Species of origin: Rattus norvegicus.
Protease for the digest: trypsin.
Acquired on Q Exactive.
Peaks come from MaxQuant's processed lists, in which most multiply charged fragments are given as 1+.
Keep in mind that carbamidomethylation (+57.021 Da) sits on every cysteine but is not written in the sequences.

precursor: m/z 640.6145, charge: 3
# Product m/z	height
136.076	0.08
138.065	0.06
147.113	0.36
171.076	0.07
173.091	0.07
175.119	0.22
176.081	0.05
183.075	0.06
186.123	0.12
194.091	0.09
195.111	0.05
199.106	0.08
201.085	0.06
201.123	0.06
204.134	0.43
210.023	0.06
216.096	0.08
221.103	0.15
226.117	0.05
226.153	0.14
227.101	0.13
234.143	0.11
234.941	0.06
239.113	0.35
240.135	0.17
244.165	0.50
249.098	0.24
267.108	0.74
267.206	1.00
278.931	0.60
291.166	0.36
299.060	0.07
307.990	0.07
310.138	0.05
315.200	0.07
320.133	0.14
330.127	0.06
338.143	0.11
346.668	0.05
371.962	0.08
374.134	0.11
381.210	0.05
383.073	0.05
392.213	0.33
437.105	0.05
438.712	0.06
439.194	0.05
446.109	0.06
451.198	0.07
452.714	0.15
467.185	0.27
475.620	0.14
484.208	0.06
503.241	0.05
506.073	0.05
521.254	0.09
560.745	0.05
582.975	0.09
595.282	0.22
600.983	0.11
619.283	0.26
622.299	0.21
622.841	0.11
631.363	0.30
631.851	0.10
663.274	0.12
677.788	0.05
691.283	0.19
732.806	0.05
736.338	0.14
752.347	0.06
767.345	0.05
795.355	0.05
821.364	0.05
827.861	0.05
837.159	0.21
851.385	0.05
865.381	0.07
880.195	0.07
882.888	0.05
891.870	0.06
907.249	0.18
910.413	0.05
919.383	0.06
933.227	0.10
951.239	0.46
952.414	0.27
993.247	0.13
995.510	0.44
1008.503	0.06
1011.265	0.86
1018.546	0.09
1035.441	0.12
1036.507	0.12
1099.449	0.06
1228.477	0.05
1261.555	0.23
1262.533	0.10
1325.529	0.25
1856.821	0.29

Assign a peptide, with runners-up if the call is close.
* HEAEKPEM[+15.9949]SENTETSGK	very high, 99%

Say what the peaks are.
mz,ion
147.113,y1+
204.134,y2+
291.166,y3+
392.213,y4+
521.254,y5+
622.299,y6+
736.338,y7+
865.381,y8+
952.414,y9+
1099.449,y10+
1228.477,y11+
1325.529,y12+
663.274,y12++
891.870,y16++
267.108,b2+
338.143,b3+
467.185,b4+
595.282,b5+
346.668,b6++
821.364,b7+
186.123,y2-H2O+
503.241,y5-H2O+
882.888,y16-H2O++
249.098,b2-H2O+
320.133,b3-H2O+
691.283,b12-H2O++
239.113,a2+
330.127,int EAE
374.134,int PEM[+15.9949]

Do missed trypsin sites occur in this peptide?
Count: 0.

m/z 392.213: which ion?
Ion y4+ is the peak at m/z 392.213: the last 4 residues (TSGK), charge 1+.

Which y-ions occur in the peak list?
y1, y2, y3, y4, y5, y6, y7, y8, y9, y10, y11, y12 and y16.

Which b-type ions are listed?
b2, b3, b4, b5, b6 and b7.